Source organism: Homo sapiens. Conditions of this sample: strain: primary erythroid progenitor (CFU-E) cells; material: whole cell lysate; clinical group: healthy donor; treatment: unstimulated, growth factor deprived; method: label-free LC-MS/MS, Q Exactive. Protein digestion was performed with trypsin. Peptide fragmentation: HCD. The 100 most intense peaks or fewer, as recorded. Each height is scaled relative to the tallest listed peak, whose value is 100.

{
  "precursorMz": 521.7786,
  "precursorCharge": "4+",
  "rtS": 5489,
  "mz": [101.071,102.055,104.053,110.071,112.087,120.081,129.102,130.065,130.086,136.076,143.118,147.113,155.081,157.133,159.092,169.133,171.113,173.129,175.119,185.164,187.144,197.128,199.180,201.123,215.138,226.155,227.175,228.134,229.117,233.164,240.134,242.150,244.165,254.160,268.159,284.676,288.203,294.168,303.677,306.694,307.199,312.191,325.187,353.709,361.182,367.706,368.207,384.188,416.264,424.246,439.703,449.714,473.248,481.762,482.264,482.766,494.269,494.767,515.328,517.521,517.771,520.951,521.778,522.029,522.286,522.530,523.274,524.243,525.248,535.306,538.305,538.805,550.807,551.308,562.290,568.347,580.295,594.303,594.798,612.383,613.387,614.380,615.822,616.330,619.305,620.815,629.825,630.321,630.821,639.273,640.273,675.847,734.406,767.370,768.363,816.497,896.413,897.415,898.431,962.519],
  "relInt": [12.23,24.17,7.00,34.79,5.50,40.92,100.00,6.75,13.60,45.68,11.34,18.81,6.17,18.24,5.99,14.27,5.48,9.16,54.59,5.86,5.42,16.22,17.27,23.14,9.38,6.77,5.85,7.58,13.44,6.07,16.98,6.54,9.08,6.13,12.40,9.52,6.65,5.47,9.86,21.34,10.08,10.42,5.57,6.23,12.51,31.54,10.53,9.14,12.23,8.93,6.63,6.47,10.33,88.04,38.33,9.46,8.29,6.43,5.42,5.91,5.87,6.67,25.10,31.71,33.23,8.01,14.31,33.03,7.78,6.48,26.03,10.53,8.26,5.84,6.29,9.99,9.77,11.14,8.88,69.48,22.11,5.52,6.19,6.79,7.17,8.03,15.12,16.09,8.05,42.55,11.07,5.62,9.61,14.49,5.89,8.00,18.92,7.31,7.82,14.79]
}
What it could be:
* HRLQAQLDLIEKDYADR (confidence 99%)
Chemical formula: C90H146N28O29
Monoisotopic mass: 2083.0811 Da
Bonds covered: 13 of 16
Neutral mass: 2083.085 Da
Residues whose order the peaks leave open: H1-R2, L3-Q4, A15-D16
Fragment annotation: y1 +R = 175.119, y3 +AD = 361.182, y4 +Y = 524.243, y5 +D = 639.273, y6 +K = 767.370, y6^2 = 384.188, y7 +E = 896.413, y10^2 +DLI = 619.305, y11^2 +L = 675.847, b2 +HR = 294.168, b4 +LQ = 535.306, b4^2 = 268.159, b5^2 +A = 303.677, b6 +Q = 734.406, b6^2 = 367.706, b7^2 +L = 424.246, b8 +D = 962.519, b8^2 = 481.762, b9^2 +L = 538.305, y7-18^2 = 439.703, b8-17^2 = 473.248, precursor-17^4 = 517.521, precursor^4 = 521.778, LI-28 internal = 199.180, LD-28 internal = 201.123, LI internal = 227.175, LD internal = 229.117, LQ internal = 242.150, immonium Q = 101.071, immonium E = 102.055, immonium H = 110.071, immonium R-17 = 112.087, immonium Y = 136.076, b6^2 13C = 368.207, b8^2 13C = 482.264, b8^2 13C2 = 482.766, precursor-17^4 13C = 517.771, precursor^4 13C = 522.029, y4 13C = 525.248, b9^2 13C = 538.805, y5 13C = 640.273, y7 13C = 897.415